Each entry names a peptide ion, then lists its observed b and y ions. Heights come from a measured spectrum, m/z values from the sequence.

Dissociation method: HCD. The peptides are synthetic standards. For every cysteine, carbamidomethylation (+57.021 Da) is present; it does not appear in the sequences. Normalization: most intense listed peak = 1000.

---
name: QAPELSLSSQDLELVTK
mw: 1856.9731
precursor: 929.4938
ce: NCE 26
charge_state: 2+
data:
  147.113: 30  # y1
  200.103: 80  # b2
  248.160: 150  # y2
  347.229: 70  # y3
  426.198: 30  # b4
  460.313: 70  # y4
  539.282: 60  # b5
  589.356: 40  # y5
  626.314: 30  # b6
  702.440: 40  # y6
  716.898: 20  # y13^2
  739.398: 40  # b7
  817.467: 40  # y7
  829.946: 1000  # y15^2
  865.465: 50  # y16^2
  945.525: 40  # y8
  1032.557: 170  # y9
  1119.589: 350  # y10
  1232.673: 150  # y11
  1319.705: 260  # y12
  1432.789: 60  # y13
  1561.832: 20  # y14
  1658.885: 60  # y15

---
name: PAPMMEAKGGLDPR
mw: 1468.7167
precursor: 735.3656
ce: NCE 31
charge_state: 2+
data:
  169.097: 30  # b2
  175.119: 40  # y1
  266.150: 10  # b3
  272.172: 1000  # y2
  397.190: 20  # b4
  528.231: 10  # b5
  614.326: 40  # y6
  651.321: 100  # y12^2
  657.273: 20  # b6
  686.839: 20  # y13^2
  728.311: 30  # b7
  742.421: 20  # y7
  813.458: 20  # y8
  856.406: 30  # b8
  942.500: 20  # y9
  1073.541: 20  # y10
  1198.559: 210  # b12
  1301.634: 20  # y12

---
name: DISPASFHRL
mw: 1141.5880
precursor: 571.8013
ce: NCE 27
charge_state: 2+
data:
  229.118: 270  # b2
  288.203: 50  # y2
  316.150: 170  # b3
  365.703: 30  # y6^2
  413.203: 20  # b4
  414.230: 1000  # y7^2
  425.262: 70  # y3
  457.746: 970  # y8^2
  506.254: 30  # b9^2
  514.288: 60  # y9^2
  659.362: 150  # y5
  730.399: 100  # y6
  827.452: 490  # y7
  914.484: 260  # y8

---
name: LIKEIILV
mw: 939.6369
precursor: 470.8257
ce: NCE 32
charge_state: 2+
data:
  118.086: 510  # y1
  227.175: 190  # b2
  231.170: 550  # y2
  299.202: 20  # b5^2
  355.270: 60  # b3
  355.744: 10  # b6^2
  484.313: 870  # b4
  597.397: 1000  # b5
  710.481: 740  # b6
  714.476: 170  # y6
  823.565: 100  # b7
  827.560: 10  # y7

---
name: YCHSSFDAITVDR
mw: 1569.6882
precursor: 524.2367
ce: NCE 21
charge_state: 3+
data:
  175.119: 40  # y1
  245.635: 110  # y4^2
  290.146: 40  # y2
  302.177: 110  # y5^2
  337.695: 20  # y6^2
  389.214: 190  # y3
  391.650: 10  # b6^2
  449.163: 170  # b7^2
  484.682: 300  # b8^2
  490.262: 1000  # y4
  541.224: 190  # b9^2
  591.748: 90  # b10^2
  603.346: 180  # y5
  635.224: 20  # b5
  674.383: 80  # y6
  704.320: 10  # y12^2
  782.293: 30  # b6
  789.410: 30  # y7
  897.320: 70  # b7
  968.357: 390  # b8
  1081.441: 50  # b9

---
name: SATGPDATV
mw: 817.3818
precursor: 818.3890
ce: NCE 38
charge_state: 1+
data:
  118.086: 52  # y1
  159.076: 1000  # b2
  219.134: 468  # y2
  260.124: 364  # b3
  290.171: 104  # y3
  317.146: 182  # b4
  405.198: 52  # y4
  414.198: 597  # b5
  502.251: 792  # y5
  529.225: 117  # b6
  559.272: 156  # y6
  600.262: 104  # b7
  660.320: 52  # y7
  701.310: 26  # b8

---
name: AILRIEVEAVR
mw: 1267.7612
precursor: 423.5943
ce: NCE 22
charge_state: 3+
data:
  175.119: 10  # y1
  185.128: 80  # b2
  345.224: 50  # y3
  348.724: 20  # b6^2
  474.267: 70  # y4
  486.285: 50  # y8^2
  542.827: 1000  # y9^2
  573.336: 50  # y5
  599.369: 60  # y10^2
  696.440: 50  # b6
  795.509: 20  # b7

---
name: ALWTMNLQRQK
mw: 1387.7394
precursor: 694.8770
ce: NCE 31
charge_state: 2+
data:
  147.113: 40  # y1
  185.128: 150  # b2
  275.171: 40  # y2
  371.208: 140  # b3
  393.733: 20  # y6^2
  431.272: 140  # y3
  459.253: 90  # y7^2
  472.255: 130  # b4
  509.777: 280  # y8^2
  559.331: 210  # y4
  602.816: 1000  # y9^2
  659.358: 180  # y10^2
  672.415: 170  # y5
  717.339: 20  # b6
  786.458: 490  # y6
  830.423: 30  # b7
  917.499: 530  # y7
  1018.546: 750  # y8
  1114.583: 70  # b9
  1204.625: 320  # y9
  1242.641: 30  # b10

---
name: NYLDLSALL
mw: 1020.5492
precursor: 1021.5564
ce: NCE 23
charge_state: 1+
data:
  278.114: 70  # b2
  391.198: 120  # b3
  403.255: 10  # y4
  506.225: 420  # b4
  516.339: 70  # y5
  619.309: 440  # b5
  631.366: 50  # y6
  706.341: 330  # b6
  744.450: 60  # y7
  777.378: 790  # b7
  890.462: 1000  # b8

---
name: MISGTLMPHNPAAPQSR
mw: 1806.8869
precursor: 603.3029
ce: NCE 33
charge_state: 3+
data:
  175.119: 70  # y1
  245.132: 290  # b2
  262.151: 20  # y2
  315.172: 10  # y6^2
  332.164: 40  # b3
  363.698: 20  # y7^2
  487.262: 270  # y4
  489.249: 210  # y9^2
  490.233: 70  # b5
  537.776: 530  # y10^2
  558.299: 110  # y5
  603.317: 310  # b6
  629.337: 60  # y6
  659.838: 40  # y12^2
  710.362: 20  # y13^2
  726.389: 1000  # y7
  738.872: 60  # y14^2
  773.879: 90  # b15^2
  782.388: 500  # y15^2
  838.930: 60  # y16^2
  840.432: 450  # y8
  977.491: 130  # y9
  1074.544: 900  # y10
  1205.584: 90  # y11

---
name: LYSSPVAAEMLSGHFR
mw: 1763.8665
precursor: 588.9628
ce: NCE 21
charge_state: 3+
data:
  175.119: 10  # y1
  277.155: 210  # b2
  364.187: 30  # b3
  424.216: 10  # y7^2
  516.268: 20  # y4
  559.774: 10  # y10^2
  603.300: 30  # y5
  657.835: 240  # y12^2
  701.351: 110  # y13^2
  716.384: 10  # y6
  744.867: 1000  # y14^2
  826.398: 150  # y15^2
  976.467: 10  # y8
  1047.504: 20  # y9
  1118.541: 10  # y10

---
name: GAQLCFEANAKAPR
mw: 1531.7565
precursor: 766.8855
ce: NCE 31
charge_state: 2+
data:
  129.066: 162  # b2
  175.119: 62  # y1
  257.124: 825  # b3
  272.172: 325  # y2
  343.209: 337  # y3
  370.208: 213  # b4
  471.304: 137  # y4
  502.270: 62  # y9^2
  530.239: 88  # b5
  542.341: 112  # y5
  582.285: 238  # y10^2
  638.827: 250  # y11^2
  656.384: 200  # y6
  677.308: 38  # b6
  702.856: 112  # y12^2
  727.421: 438  # y7
  738.375: 62  # y13^2
  806.350: 38  # b7
  856.464: 488  # y8
  877.387: 25  # b8
  1003.532: 750  # y9
  1062.467: 25  # b10
  1163.563: 1000  # y10
  1190.562: 12  # b11
  1261.599: 75  # b12
  1276.647: 387  # y11

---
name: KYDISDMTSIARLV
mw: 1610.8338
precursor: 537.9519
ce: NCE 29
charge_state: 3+
data:
  118.086: 220  # y1
  231.170: 90  # y2
  286.200: 90  # y5^2
  329.716: 40  # y6^2
  380.240: 50  # y7^2
  387.271: 120  # y3
  407.193: 30  # b3
  458.309: 1000  # y4
  477.715: 90  # b8^2
  520.277: 160  # b4
  571.393: 470  # y5
  607.309: 40  # b5
  658.425: 900  # y6
  722.336: 560  # b6
  747.885: 60  # b13^2
  759.472: 310  # y7
  853.376: 330  # b7
  954.424: 90  # b8
  1041.456: 90  # b9

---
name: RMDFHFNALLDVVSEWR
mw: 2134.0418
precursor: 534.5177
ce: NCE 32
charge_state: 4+
data:
  175.119: 50  # y1
  289.140: 20  # y4^2
  338.674: 30  # y5^2
  361.198: 270  # y2
  403.176: 50  # b3
  417.689: 30  # b6^2
  474.711: 210  # b7^2
  490.241: 90  # y3
  510.229: 720  # b8^2
  566.771: 350  # b9^2
  577.273: 840  # y4
  623.313: 80  # b10^2
  676.341: 320  # y5
  680.827: 1000  # b11^2
  687.303: 60  # b5
  730.361: 40  # b12^2
  775.410: 30  # y6
  834.372: 30  # b6
  890.437: 30  # y7